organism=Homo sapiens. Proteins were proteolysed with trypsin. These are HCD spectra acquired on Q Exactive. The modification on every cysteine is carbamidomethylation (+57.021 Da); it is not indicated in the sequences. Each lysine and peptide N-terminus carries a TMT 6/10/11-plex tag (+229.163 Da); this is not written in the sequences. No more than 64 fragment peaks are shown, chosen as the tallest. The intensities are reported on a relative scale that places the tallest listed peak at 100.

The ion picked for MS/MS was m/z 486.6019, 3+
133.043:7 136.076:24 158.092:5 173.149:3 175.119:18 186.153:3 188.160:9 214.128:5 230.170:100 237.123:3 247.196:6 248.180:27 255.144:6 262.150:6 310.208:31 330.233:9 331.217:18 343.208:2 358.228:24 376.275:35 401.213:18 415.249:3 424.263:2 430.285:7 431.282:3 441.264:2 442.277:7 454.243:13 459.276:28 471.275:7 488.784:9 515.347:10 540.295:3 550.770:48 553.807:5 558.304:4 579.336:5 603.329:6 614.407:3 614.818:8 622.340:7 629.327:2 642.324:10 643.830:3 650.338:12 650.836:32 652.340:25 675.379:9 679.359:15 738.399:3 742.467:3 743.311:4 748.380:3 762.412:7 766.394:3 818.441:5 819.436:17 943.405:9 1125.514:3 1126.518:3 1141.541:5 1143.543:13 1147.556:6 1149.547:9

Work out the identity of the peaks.
immonium C(cam) = 133.043, immonium Y = 136.076, tag ion = 230.170, a1 = 330.233, b1 = 358.228, y1 = 376.275, a2 = 431.282, b2-H2O = 441.264, b2 = 459.276, y2-NH3 = 515.347, b3 = 622.340, y3-NH3 = 675.379, b4 = 679.359, a5 = 738.399, b5-H2O = 748.380, y4-NH3 = 762.412, b5 = 766.394, y5-NH3 = 819.436

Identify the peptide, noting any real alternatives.
QTYGSCRK [very strong, 99%]

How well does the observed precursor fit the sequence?
The calculated m/z is 486.6027, so the error is -1.6 ppm.

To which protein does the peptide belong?
Serine beta-lactamase-like protein LACTB, mitochondrial (LACTB, P83111), residues 471 to 478.